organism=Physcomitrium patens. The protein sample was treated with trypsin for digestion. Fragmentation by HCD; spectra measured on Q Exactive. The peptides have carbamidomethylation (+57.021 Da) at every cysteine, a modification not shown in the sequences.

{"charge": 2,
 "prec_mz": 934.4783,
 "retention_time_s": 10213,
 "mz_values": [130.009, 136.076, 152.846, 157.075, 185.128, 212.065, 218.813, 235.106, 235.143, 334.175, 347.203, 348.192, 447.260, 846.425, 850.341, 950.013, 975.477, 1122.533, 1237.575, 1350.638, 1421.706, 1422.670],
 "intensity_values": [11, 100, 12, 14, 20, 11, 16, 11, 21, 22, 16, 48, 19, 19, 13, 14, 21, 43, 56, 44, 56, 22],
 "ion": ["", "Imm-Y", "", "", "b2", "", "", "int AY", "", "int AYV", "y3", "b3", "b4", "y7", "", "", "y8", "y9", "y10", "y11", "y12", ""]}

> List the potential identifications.
  LAYVALDFEQELETAR (99%)